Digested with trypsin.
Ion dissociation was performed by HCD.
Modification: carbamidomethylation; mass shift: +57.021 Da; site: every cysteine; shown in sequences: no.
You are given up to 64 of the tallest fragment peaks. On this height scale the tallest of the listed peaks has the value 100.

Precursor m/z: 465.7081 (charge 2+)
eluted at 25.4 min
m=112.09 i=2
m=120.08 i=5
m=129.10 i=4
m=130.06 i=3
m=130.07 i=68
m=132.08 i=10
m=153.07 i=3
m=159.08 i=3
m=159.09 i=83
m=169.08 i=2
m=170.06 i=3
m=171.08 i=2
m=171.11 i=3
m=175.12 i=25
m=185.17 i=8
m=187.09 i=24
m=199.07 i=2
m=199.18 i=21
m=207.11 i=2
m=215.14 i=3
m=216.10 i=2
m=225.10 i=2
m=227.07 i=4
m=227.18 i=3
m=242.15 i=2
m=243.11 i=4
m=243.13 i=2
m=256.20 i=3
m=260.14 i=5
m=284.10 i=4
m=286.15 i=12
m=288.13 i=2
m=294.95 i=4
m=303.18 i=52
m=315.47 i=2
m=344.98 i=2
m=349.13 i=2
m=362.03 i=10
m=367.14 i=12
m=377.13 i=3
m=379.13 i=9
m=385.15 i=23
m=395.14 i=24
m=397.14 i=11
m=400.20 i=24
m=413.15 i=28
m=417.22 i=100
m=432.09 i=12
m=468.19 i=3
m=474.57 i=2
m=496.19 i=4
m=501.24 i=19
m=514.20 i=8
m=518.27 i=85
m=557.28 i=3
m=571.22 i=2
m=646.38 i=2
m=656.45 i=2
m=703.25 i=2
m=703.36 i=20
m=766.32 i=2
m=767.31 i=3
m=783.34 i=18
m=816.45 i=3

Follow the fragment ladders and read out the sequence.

The precursor appears at m/z 465.7081 with charge 2+; its neutral mass is 929.402 Da.

y series read C-terminus first; origin at water plus a proton (19.018):
y1 175.12: +156.10 = R
y2 303.18: +128.06 = Q
y3 417.22: +114.04 = N
y4 518.27: +101.05 = T
Gap between the last y ion and the whole peptide (MH+): 412.14 = an open gap

b ions, from the N-terminus, starting at a proton (1.007):
b? 227.07: +226.06 = an open gap
b? 413.15: +186.08 = W
b? 514.20: +101.05 = T
End of the b ladder to MH+ - H2O: 398.20 = an open gap

These steps get as far as [gap 226.06]WTNQR, leaving the gaps open.

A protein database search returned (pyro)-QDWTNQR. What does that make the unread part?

226.06 = (pyro)-QD (calculated 226.059)
Its calculated mass is 929.399 Da, and the precursor gives 929.402.

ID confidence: 98%
Annotated peaks:
| m/z | ion |
|---|---|
| 417.22 | y3 |
| 518.27 | y4 |
| 159.09 | W immonium |
| 303.18 | y2 |
| 413.15 | b3 |
| 175.12 | y1 |
| 395.14 | b3-H2O |
| 400.20 | y3-NH3 |
| 385.15 | a3 |
| 501.24 | y4-NH3 |
| 286.15 | y2-NH3 |
| 514.20 | b4 |
| 260.14 | int WT-CO |
| 227.07 | b2 |
| 496.19 | b4-H2O |
| 199.07 | a2 |
| 112.09 | R-NH3 immonium |
| 288.13 | int WT |
| 216.10 | int TN |